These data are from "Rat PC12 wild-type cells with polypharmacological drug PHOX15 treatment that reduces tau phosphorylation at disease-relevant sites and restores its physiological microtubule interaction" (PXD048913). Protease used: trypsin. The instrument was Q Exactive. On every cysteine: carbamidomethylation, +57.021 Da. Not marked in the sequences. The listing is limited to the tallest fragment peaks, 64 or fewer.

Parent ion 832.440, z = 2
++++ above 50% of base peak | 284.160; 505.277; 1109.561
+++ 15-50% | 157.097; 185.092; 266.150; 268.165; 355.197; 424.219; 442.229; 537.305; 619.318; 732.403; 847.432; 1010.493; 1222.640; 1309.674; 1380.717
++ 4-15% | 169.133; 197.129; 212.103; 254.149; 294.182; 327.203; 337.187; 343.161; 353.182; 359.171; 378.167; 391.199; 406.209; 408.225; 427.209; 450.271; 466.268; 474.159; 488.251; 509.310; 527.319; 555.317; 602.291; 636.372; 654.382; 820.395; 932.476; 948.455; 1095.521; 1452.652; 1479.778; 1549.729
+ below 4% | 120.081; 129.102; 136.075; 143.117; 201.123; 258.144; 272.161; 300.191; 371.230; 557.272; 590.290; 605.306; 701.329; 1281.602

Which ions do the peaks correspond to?
294.182: y2 +FK, 408.225: y3 +N, 505.277: y4 +P, 619.318: y5 +N, 732.403: y6 +L, 847.432: y7 +D, 424.219: y7^2, 1010.493: y8 +Y, 1109.561: y9 +V, 1222.640: y10 +I, 1309.674: y11 +S, 1380.717: y12 +A, 1479.778: y13 +V, 185.092: b2 +SP, 284.160: b3 +V, 355.197: b4 +A, 442.229: b5 +S, 555.317: b6 +I, 654.382: b7 +V, 932.476: b9 +YD, 129.102: y1-H2O, 391.199: y3-NH3, 488.251: y4-NH3, 602.291: y5-NH3, 266.150: b3-H2O, 337.187: b4-H2O, 537.305: b6-H2O, 636.372: b7-H2O, 157.097: a2, 327.203: a4, 527.319: a6, 169.133: internal-PV-CO, 197.129: internal-PV, 201.123: internal-SI, 212.103: internal-NP, 254.149: internal-ASI-H2O, 258.144: internal-VAS, 268.165: internal-PVA, 272.161: internal-ASI, 300.191: internal-SIV, 343.161: internal-DLN, 359.171: internal-PNF, 371.230: internal-VASI, 378.167: internal-VYD, 120.081: imm F, 136.075: imm Y

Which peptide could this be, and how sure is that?
SPVASIVYDLNPNFK [very strong]